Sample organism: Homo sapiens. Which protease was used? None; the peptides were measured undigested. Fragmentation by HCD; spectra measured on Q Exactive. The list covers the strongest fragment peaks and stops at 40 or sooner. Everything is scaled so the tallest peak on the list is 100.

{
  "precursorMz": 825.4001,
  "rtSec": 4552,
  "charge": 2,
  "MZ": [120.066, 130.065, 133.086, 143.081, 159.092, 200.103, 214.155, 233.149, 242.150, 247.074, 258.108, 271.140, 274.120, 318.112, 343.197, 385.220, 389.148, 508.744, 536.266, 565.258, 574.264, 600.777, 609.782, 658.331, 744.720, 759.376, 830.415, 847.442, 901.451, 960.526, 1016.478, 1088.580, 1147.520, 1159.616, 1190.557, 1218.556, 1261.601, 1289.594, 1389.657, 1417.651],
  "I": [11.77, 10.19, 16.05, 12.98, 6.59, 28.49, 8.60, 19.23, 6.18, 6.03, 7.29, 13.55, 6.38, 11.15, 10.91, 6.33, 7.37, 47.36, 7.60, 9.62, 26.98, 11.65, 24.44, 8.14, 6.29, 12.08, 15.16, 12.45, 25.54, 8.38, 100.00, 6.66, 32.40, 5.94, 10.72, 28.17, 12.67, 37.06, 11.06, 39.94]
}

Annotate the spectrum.
120.066 -> y1, 233.149 -> y2, 385.220 -> b3, 658.331 -> b5, 759.376 -> b6, 830.415 -> b7, 901.451 -> b8, 1016.478 -> b9, 508.744 -> b9^2, 1147.520 -> b10, 574.264 -> b10^2, 1218.556 -> b11, 609.782 -> b11^2, 1289.594 -> b12, 1417.651 -> b13, 343.197 -> y3-18, 565.258 -> b10-18^2, 600.777 -> b11-18^2, 1190.557 -> a11, 1261.601 -> a12, 1389.657 -> a13, 143.081 -> int(AA), 200.103 -> int(AQ), 214.155 -> int(QI-28), 242.150 -> int(QI), 247.074 -> int(DM), 258.108 -> int(AAD), 271.140 -> int(AAQ), 274.120 -> int(SW), 318.112 -> int(ADM), 389.148 -> int(AADM), 159.092 -> immonium W

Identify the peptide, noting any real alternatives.
DLRSWTAADMAAQIT (very high)

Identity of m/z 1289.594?
m/z 1289.594 is identified as b12, representing the first 12 residues (DLRSWTAADMAA), charge 1+.

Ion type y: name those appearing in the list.
y1 and y2.

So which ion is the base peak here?
The annotation at m/z 1016.478 is b9, which stands for the first 9 residues (DLRSWTAAD), charge 1+.